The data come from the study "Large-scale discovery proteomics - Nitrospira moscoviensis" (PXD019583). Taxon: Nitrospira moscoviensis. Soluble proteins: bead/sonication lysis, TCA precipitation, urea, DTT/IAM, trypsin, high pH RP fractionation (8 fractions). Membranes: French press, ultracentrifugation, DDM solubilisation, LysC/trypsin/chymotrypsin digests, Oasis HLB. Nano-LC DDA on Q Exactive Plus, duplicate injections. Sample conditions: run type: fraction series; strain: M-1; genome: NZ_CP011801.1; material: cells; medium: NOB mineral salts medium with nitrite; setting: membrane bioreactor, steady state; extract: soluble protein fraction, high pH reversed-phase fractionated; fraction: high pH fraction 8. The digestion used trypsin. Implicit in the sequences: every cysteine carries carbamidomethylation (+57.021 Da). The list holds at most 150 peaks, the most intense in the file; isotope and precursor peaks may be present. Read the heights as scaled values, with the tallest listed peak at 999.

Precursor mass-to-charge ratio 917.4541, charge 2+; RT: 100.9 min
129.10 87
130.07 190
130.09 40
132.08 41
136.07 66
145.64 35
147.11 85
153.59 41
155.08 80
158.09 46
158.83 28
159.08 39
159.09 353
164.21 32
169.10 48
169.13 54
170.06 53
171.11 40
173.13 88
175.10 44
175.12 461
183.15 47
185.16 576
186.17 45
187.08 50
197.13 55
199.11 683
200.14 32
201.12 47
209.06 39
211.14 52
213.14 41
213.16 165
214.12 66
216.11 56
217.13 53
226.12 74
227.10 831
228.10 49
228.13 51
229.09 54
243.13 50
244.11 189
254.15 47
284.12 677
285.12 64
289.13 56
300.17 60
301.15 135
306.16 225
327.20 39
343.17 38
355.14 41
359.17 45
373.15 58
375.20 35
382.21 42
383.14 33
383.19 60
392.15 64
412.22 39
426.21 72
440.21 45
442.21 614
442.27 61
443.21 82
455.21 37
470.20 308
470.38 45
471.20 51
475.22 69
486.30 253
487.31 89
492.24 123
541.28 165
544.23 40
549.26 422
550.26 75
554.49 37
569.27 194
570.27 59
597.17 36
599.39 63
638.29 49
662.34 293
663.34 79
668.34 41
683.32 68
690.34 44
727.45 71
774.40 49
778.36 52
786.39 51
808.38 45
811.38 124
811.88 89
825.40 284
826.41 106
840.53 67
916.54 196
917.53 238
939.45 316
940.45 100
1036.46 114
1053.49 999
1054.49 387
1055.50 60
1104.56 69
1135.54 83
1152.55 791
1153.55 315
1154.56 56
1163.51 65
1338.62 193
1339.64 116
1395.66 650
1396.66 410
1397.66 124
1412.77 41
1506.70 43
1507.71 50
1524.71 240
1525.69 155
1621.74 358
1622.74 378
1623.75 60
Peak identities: 175.12 = y1 +R, 306.16 = y2 +M, 492.24 = y3 +W, 549.26 = y4 +G, 662.34 = y5 +L, 825.40 = y6 +Y, 939.45 = y7 +N, 1053.49 = y8 +N, 1152.55 = y9 +V, 1338.62 = y10 +W, 1395.66 = y11 +G, 1524.71 = y12 +E, 1621.74 = y13 +P, 811.38 = y13^2+, 213.16 = b2 +VI, 158.09 = y1-NH3, 289.13 = y2-NH3, 808.38 = y6-NH3, 1036.46 = y8-NH3, 1506.70 = y12-H2O, 185.16 = a2, 171.11 = internal LG, 183.15 = internal IP-CO, 199.11 = internal PE-CO, 211.14 = internal IP, 214.12 = internal VN, 216.11 = internal GW-CO, 227.10 = internal PE, 244.11 = internal GW, 284.12 = internal PEG, 355.14 = internal EGW-H2O, 373.15 = internal EGW, 392.15 = internal NNY, 470.20 = internal PEGW, 569.27 = internal PEGWV, 683.32 = internal PEGWVN, 136.07 = imm. Y, 159.09 = imm. W, 186.17 = a2 isotope, 228.10 = internal PE isotope, 285.12 = internal PEG isotope, 471.20 = internal PEGW isotope, 550.26 = y4 isotope, 570.27 = internal PEGWV isotope, 811.88 = y13^2+ isotope, 826.41 = y6 isotope, 940.45 = y7 isotope, 1054.49 = y8 isotope, 1055.50 = y8 2nd isotope, 1153.55 = y9 isotope, 1154.56 = y9 2nd isotope, 1339.64 = y10 isotope, 1396.66 = y11 isotope, 1397.66 = y11 2nd isotope, 1507.71 = y12-H2O isotope, 1622.74 = y13 isotope, 1623.75 = y13 2nd isotope
Match: VIPEGWVNNYLGWMR (confidence 0.99)
Precursor mass error: -5.2 ppm
Share of listed intensity explained: 71%
Protein's organism: Nitrospira moscoviensis
Measured neutral mass: 1832.894 Da
Order not fixed by the main ion series: V1-I2